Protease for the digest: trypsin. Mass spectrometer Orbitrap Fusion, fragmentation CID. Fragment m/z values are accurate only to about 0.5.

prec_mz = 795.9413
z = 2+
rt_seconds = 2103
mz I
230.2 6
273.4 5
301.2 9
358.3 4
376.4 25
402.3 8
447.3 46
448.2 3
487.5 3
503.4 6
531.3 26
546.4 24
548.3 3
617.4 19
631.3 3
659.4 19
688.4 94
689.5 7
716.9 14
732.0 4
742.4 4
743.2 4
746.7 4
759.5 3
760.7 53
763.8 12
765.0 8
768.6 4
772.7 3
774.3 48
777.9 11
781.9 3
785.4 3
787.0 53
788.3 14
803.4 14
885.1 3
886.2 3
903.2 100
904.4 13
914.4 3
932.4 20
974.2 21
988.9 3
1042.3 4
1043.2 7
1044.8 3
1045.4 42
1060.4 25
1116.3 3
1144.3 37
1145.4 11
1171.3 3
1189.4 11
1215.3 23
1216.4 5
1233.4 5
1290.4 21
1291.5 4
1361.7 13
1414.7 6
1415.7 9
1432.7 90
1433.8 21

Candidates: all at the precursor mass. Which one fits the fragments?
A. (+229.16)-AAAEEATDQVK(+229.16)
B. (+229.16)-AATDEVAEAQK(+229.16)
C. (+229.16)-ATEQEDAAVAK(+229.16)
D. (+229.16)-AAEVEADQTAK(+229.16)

C, peptide (+229.16)-ATEQEDAAVAK(+229.16). The b and y ions that match come to 7 for A, 5 for B, 20 for C and 8 for D.

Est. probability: 99%
Assignments: y(1) (376.4), y(2) (447.3), y(3) (546.4), y(4) (617.4), y(5) (688.4), y(6) (803.4), y(7) (932.4), y(8) (1060.4), y(9) (1189.4), y(10) (1290.4), b(1) (301.2), b(3) (531.3), b(4) (659.4), b(5) (788.3), b(6) (903.2), b(7) (974.2), b(8) (1045.4), b(9) (1144.3), b(10) (1215.3), y(1)-H2O (358.3), y(6)-H2O (785.4), y(7)-H2O (914.4), a(3) (503.4), a(4) (631.3), b(2) or y(6)++ (402.3), parent-H2O++ (787.0), y(2) isotope (448.2), y(5) isotope (689.5), b(6) isotope (904.4), b(9) isotope (1145.4), b(10) isotope (1216.4), y(10) isotope (1291.5)